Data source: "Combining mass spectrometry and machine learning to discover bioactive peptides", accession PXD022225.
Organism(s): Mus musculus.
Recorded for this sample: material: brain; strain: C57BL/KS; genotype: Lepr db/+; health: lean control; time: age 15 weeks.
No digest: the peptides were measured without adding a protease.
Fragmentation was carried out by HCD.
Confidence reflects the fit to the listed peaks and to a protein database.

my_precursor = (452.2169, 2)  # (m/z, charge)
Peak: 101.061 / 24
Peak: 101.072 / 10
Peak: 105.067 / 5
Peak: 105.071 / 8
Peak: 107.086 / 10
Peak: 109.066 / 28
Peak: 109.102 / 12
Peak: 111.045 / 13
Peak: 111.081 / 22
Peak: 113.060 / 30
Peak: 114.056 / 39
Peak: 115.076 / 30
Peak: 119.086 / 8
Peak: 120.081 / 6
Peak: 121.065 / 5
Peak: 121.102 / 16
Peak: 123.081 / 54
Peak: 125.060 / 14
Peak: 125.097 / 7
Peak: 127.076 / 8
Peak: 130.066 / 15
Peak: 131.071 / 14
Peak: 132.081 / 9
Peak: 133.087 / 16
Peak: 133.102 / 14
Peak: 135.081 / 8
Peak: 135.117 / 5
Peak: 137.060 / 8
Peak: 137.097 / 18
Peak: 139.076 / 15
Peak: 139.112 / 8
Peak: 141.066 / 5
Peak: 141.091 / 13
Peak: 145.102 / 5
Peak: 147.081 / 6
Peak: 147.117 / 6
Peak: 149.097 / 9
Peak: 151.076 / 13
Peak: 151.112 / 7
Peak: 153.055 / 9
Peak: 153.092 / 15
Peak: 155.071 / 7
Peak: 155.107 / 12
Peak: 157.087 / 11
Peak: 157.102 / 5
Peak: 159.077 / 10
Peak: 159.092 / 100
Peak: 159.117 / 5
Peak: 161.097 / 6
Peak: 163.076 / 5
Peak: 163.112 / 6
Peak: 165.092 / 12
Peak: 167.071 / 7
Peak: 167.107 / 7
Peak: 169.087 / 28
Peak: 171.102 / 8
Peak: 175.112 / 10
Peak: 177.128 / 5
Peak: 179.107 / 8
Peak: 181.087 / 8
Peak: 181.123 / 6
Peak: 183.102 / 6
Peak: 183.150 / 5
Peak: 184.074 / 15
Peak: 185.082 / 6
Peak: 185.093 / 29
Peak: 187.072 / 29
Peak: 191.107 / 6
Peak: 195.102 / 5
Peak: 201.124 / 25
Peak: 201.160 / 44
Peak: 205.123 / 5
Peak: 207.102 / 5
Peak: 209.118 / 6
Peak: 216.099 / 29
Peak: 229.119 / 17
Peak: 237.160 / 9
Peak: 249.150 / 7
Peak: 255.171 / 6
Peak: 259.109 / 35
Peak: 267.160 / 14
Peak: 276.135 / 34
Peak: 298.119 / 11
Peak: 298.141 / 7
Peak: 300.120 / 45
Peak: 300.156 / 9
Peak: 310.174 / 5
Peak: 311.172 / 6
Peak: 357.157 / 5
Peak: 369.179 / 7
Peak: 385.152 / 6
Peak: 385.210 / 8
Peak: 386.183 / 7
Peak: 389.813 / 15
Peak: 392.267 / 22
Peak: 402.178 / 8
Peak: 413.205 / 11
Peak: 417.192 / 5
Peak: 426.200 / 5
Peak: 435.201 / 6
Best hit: [Acetyl]-AADISQWA - 0.95
Modified residues: acetylation on the N-terminus | Elemental formula: C40H58N10O14 | Calculated monoisotopic mass: 902.4134 Da | Backbone bonds with an ion: 5 of 7 | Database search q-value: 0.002 | From protein: Phosphatidylethanolamine-binding protein 1 (Pebp1, P70296) | Protein positions: 2-9 | Organism: Mus musculus | Precursor neutral mass: 902.419 Da | Residues whose order the peaks leave open: S5-Q6, W7-A8
Fragment ions: [(159.09, "immonium W"), (300.12, "b(3)"), (114.06, "b(1)"), (276.14, "y(2)"), (185.09, "b(2)"), (413.21, "b(4)"), (101.07, "immonium Q"), (385.21, "a(4)"), (386.18, "y(3)-H2O")]